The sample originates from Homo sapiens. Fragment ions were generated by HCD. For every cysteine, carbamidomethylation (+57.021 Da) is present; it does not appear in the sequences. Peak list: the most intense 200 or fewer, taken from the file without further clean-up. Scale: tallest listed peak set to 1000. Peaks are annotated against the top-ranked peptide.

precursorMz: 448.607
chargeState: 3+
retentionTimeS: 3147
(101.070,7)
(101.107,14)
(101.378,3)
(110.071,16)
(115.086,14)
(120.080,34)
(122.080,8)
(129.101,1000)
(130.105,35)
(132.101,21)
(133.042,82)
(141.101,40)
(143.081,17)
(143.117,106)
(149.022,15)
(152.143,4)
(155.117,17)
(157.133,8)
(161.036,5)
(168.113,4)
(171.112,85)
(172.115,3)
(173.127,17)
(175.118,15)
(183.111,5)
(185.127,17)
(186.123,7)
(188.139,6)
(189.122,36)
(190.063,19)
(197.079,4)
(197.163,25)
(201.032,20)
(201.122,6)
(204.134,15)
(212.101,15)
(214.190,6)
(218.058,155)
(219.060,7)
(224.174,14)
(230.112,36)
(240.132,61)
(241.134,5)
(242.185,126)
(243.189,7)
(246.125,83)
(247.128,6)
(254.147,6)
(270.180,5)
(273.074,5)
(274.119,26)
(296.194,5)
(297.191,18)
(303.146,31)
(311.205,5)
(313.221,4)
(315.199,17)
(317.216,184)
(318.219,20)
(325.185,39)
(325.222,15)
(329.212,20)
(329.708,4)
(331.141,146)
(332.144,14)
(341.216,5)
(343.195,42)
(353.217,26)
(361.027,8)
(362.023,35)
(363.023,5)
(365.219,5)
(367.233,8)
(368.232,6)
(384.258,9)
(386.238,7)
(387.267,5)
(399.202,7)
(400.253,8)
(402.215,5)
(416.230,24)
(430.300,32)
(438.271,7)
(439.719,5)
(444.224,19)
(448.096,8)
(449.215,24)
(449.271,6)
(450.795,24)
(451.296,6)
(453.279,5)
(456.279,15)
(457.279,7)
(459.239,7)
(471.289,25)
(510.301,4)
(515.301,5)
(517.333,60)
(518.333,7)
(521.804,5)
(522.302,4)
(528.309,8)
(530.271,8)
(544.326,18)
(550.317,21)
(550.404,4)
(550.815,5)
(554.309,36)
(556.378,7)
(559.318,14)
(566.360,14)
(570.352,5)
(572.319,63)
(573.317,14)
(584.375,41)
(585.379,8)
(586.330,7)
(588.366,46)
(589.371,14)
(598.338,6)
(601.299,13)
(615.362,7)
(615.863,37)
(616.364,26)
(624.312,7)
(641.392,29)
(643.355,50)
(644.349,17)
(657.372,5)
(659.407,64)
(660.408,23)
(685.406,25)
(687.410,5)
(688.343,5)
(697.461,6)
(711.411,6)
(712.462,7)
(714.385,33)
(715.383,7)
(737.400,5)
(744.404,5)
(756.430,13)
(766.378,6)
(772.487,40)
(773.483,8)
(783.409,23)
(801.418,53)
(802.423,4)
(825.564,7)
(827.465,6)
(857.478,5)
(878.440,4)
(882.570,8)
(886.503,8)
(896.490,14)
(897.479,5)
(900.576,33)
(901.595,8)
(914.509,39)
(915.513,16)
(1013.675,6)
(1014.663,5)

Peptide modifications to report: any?
No, nothing to report.

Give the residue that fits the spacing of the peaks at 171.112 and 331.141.
A difference of 160.029 is observed; it matches cysteine (C) with carbamidomethylation, residue mass 160.031.

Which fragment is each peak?
y1: 132.101
y2: 189.122
y3: 317.216
y4: 430.300
y5: 517.333
y6: 588.366
y7: 659.407
y8: 772.487
y9: 900.576
y9 2+: 450.795
y10: 1013.675
y12 2+: 615.863
b2: 171.112
b3: 331.141
b4: 444.224
b5: 572.319
b6: 685.406
b9: 914.509
y6-H2O: 570.352
y7-H2O: 641.392
y9-H2O: 882.570
b5-H2O: 554.309
b9-H2O: 896.490
b9-NH3: 897.479
b12-NH3 2+: 598.338
a2: 143.117
a3: 303.146
a4: 416.230
a5: 544.326
AAS-H2O internal: 212.101
AAS internal: 230.112
KIA internal: 313.221
IAAS internal: 343.195
KIAA internal: 384.258
SLKG internal: 386.238
ASLK internal: 400.253
CIK internal: 402.215
GCIK internal: 459.239
CIKI internal: 515.301
K immonium: 101.107
C(cam) immonium: 133.042
b2 M+1: 172.115
y3 M+1: 318.219
b3 M+1: 332.144
y9 2+ M+1: 451.296
y5 M+1: 518.333
b5 M+1: 573.317
y6 M+1: 589.371
y12 2+ M+1: 616.364
y7 M+1: 660.408
y8 M+1: 773.483
b9 M+1: 915.513

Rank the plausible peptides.
LGCIKIAASLKGI
Probability: 0.99

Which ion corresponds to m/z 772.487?
Ion: y8. m/z: 772.487. Corresponds to the last 8 residues (IAASLKGI), charge 1+.

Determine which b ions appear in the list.
b2, b3, b4, b5, b6 and b9.

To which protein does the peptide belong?
Ganglioside GM2 activator (GM2A, P17900), residues 181 to 193.

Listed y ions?
y1, y2, y3, y4, y5, y6, y7, y8, y9, y10 and y12.